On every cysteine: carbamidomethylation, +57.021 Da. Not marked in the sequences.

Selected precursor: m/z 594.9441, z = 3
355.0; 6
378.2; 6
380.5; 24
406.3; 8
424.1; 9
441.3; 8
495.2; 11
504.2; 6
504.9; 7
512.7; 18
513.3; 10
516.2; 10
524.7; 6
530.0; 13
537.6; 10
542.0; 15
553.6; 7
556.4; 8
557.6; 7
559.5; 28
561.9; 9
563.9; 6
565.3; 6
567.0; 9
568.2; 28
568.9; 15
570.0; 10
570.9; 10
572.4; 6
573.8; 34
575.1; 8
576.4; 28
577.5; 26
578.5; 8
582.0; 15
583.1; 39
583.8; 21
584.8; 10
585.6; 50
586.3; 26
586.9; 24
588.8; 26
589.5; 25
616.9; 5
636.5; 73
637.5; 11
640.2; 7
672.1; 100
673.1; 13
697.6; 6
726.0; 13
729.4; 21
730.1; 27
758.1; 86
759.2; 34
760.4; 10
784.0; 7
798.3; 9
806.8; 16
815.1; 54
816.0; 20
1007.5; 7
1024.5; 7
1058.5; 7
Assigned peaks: y13++ (672.1), y15++ (758.1), y12++ (636.5), y16++ (815.1), y17+++ (576.4), y5 (589.5), y7++ (380.5), y14++ (729.4), y10++ (530.0), b5 (441.3), b11 (1024.5), y10 (1058.5), y5-NH3 (572.4)
Leading candidate: GPNGDAGRP[Oxidation]GEP[Oxidation]GLM[Oxidation]GPR
Reliability: 0.70
Next best: GPNGDAGRP[Oxidation]GEPGLM[Oxidation]GP[Oxidation]R 0.20; GPNGDAGRP[Oxidation]GEP[Oxidation]GLMGP[Oxidation]R 0.10

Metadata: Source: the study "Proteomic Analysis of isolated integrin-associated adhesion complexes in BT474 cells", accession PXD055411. Organism(s): Homo sapiens. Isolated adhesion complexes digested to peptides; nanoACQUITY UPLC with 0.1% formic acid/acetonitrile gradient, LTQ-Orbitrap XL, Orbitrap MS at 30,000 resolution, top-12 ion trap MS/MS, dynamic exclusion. Experimental condition: strain: BT474; material: isolated integrin-associated adhesion complexes. Fragment m/z values are accurate only to about 0.5.